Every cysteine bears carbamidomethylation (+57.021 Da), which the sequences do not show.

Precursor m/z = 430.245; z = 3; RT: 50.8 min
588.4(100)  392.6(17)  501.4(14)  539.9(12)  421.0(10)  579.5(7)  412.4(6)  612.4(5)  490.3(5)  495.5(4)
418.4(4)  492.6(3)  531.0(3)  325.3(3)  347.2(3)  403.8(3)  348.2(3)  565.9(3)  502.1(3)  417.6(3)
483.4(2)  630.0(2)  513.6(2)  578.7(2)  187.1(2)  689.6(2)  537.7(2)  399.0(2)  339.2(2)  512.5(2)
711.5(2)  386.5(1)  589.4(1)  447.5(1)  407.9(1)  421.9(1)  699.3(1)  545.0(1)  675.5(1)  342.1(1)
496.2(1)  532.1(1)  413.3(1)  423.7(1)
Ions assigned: y4 (483.4), y5 +E (612.4), y8 2+ +HMV (490.3), y9 2+ +V (539.9), y10 2+ +P (588.4), y10 3+ (392.6), b7 2+ (403.8)
Proposed peptides: {"IPVHMVETINK[Label:13C(6)15N(2)]": "99%"}
Mods: a heavy SILAC label on K11
Molecular formula: C51[13C]6H97N13[15N]2O16S
Monoisotopic mass: 1287.7100 Da
Share of listed intensity explained: 59%
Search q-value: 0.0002
Precursor neutral mass: 1287.713 Da

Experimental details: The origin of the sample is Staphylococcus aureus subsp. aureus str. Newman. Proteins were proteolysed with trypsin. Peptides were fragmented with CID. Low-resolution MS/MS; allow 0.5 m/z on fragment masses.